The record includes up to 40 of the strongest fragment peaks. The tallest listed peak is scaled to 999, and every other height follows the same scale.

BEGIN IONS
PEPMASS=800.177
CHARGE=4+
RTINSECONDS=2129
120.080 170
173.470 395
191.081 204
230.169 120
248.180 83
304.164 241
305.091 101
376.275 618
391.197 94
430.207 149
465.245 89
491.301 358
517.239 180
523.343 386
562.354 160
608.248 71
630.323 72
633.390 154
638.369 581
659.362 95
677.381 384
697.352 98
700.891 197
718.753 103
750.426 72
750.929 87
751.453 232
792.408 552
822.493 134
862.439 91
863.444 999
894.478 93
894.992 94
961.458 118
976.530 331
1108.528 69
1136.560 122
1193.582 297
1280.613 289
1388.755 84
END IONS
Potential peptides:
1. AAFDEGK[TMT6plex]DLLVTVQAAMGEEAAIDFK[TMT6plex] | 90%
Calculated monoisotopic mass: 3196.6732 Da; Intensity explained: 28%; Bonds covered: 6 of 25; Protein's organism: Chaetomium thermophilum; Precursor neutral mass: 3196.679 Da
Ion assignments: F immonium = 120.080 | whole tag = 230.169 | y1 = 376.275 | y2 = 523.343 | y3 = 638.369 | y11-NH3++ = 697.352 | y4 = 751.453 | y5 = 822.493 | b11 = 1388.755

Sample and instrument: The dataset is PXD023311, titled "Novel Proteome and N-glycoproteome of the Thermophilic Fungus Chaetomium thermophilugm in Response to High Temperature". Sample species: Thermochaetoides thermophila. Sample conditions: strain: CGMCC 3.17990; material: mycelium; medium: CCM medium; time: 3 days growth; temperature: 30, 50 and 55 °C mixed in one TMT set; fraction: 16. Peptides were produced with trypsin as the protease. The peptide ions were fragmented by HCD; the mass spectrometer was Q Exactive Plus.